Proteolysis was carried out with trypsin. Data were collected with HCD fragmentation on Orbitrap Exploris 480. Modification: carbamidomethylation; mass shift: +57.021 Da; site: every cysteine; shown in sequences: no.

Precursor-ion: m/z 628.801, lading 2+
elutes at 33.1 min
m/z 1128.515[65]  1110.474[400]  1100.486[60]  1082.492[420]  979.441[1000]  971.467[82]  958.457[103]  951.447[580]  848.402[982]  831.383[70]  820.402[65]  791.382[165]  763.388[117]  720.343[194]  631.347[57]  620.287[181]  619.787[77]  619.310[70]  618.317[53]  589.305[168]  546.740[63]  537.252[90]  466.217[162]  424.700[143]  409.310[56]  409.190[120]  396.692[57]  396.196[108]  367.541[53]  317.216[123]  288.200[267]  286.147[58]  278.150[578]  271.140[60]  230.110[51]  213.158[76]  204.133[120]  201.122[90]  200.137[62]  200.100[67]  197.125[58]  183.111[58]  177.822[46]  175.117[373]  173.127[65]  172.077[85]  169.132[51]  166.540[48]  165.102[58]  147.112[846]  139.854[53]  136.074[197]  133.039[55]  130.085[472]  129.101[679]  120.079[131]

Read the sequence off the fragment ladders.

Precursor m/z = 628.801, charge = 2+, neutral mass = 1255.587 Da.

y series read C-terminus first; origin at water plus a proton (19.018):
y1 147.112: +128.094 = K
y2 278.150: +131.038 = M
y3 409.190: +131.040 = M
y4 466.217: +57.027 = G
y5 537.252: +71.035 = A
y? 1100.486: +563.234 = an open gap
Difference between MH+ and the last y ion: 156.11 = R

Start at 1.007 (a proton) and follow the b series from the N-terminus:
b2 286.147: +285.140 = possibly E + R, or V + W (order not shown)
b? 589.305: +303.158 = possibly F + R (order not shown)
b? 720.343: +131.038 = M
b? 791.382: +71.039 = A
b? 848.402: +57.020 = G
b? 979.441: +131.039 = M
b? 1110.474: +131.033 = M
Between the last b ion and the whole peptide (MH+ - H2O): 128.11 = K

From b 286.147, y 1100.486 and the neutral mass: 129.03 = E

From these steps alone: RE{303.158}MAGMMK.

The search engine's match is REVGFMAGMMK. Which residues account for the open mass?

VGF accounts for the 303.158 gap (calc. 303.158).
Its calculated mass is 1255.588 Da, and the precursor gives 1255.587.

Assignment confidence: 0.99
Fragment ions: 120.079 (imm. F), 129.101 (y1-H2O), 130.085 (y1-NH3), 147.112 (y1), 278.150 (y2), 286.147 (b2), 396.196 (b7^2), 409.190 (y3), 424.700 (b8^2), 466.217 (y4), 537.252 (y5), 546.740 (b10-H2O^2), 589.305 (b5), 619.787 (precursor-H2O^2), 620.287 (precursor-NH3^2), 720.343 (b6), 763.388 (a7), 791.382 (b7), 820.402 (a8), 831.383 (b8-NH3), 848.402 (b8), 951.447 (a9), 979.441 (b9), 1082.492 (y10-H2O), 1100.486 (y10), 1110.474 (b10)